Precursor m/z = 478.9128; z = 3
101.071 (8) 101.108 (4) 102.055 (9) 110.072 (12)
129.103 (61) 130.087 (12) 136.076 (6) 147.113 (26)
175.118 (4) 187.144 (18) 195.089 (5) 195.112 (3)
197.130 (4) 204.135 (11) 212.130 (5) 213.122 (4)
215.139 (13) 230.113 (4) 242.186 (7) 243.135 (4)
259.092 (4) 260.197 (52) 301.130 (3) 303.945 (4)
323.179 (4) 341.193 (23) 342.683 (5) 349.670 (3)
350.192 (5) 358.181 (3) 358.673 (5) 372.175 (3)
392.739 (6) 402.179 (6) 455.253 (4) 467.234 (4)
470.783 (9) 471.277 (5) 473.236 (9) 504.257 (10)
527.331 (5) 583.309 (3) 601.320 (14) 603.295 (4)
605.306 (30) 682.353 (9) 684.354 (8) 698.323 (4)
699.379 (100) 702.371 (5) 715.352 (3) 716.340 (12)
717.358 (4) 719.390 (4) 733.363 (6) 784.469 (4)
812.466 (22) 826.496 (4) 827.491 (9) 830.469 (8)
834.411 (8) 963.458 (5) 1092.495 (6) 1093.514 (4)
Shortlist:
1. KTLEETQTYHGK: 99%
Molecular formula: C62H99N17O22
Error: +1.1 ppm
Matched intensity: 49%
Bonds covered: 10 of 11
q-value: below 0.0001
Source protein: Myomesin-1 (Myom1, Q62234)
Observed mass: 1433.717 Da
Annotation:
101.071  imm Q
101.108  a1
102.055  imm E
110.072  imm H
129.103  y1-H2O
130.087  y1-NH3
136.076  imm Y
147.113  y1
204.135  y2
213.122  b2-NH3
341.193  y3
342.683  b6-H2O^2+
358.181  y6-H2O^2+
358.673  y6-NH3^2+
372.175  int LEE
402.179  int TYH
455.253  b4-NH3
473.236  precursor-NH3^3+
504.257  y4
583.309  b5-H2O
601.320  b5
603.295  y10^2+
605.306  y5
684.354  b6-H2O
702.371  b6
715.352  y6-H2O
716.340  y6-NH3
733.363  y6
834.411  y7
963.458  y8
1092.495  y9

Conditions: The material is from Mus musculus. Digested with trypsin. Note that the data were acquired on Q Exactive HF with HCD fragmentation.